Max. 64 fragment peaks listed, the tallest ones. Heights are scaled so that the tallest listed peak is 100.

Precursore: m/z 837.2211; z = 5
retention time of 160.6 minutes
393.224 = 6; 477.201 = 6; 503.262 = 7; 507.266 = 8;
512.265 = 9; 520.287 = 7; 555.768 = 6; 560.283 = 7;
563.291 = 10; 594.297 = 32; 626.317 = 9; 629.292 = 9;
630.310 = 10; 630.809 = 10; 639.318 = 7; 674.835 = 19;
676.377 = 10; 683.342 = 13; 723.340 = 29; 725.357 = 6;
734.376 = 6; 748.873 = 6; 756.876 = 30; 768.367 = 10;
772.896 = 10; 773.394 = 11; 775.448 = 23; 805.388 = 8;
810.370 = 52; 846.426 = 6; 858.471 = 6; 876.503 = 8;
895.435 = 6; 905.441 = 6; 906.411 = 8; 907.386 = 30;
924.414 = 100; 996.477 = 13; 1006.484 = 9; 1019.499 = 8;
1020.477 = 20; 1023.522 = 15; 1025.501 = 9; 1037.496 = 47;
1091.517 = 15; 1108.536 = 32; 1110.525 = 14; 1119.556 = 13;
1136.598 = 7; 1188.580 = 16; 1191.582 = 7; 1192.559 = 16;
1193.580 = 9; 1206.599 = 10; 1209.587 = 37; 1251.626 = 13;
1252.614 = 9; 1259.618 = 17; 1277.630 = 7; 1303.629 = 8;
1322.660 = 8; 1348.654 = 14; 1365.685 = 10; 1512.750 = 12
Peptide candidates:
1. AALPSHVVTM[+15.9949]LDNFPTNLHPMSQLSAAITALNSESNFAR, firm
Mods: oxidation on M10
Theoretical neutral mass: 4181.0674 Da
Share of listed intensity explained: 76%
Backbone bonds with an ion: 20 of 38
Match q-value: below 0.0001
Protein: Citrate synthase, mitochondrial (Cs, Q9CZU6)
Observed mass: 4181.069 Da
Labelled peaks:
ion	m/z
y_8	924.414
y_7	810.370
y_9	1037.496
y_11	1209.587
y_10	1108.536
y_5	594.297
y_8-17	907.386
b_14^2	756.876
y_6	723.340
b_8	775.448
y_9-17	1020.477
b_13-17^2	674.835
b_23^2	1259.618
y_11-17	1192.559
b_10	1023.522
y_10-17	1091.517
b_13-17	1348.654
b_13^2	683.342
b_12	1251.626
b_14	1512.750
b_13	1365.685
b_7	676.377
b_21^3	768.367
internal PTNLH	563.291
b_12^2	626.317
b_10^2	512.265
b_29^3	1025.501
b_9	876.503
y_8-18	906.411
y_12	1322.660
y_9-18	1019.499
y_4	507.266
internal PSHVV	520.287
y_11-18	1191.582
b_10-18^2	503.262
b_11	1136.598
internal TM[+15.9949]LD	477.201
y_3	393.224
b_9-18	858.471

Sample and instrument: This sample is of Mus musculus origin. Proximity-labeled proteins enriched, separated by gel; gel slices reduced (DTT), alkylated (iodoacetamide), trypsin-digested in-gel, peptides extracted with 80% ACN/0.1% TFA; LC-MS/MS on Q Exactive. Recorded for this sample: treatment: proximity labeling with Lamp1 bait. The digest was prepared with trypsin. Acquisition details: instrument Q Exactive, fragmentation HCD.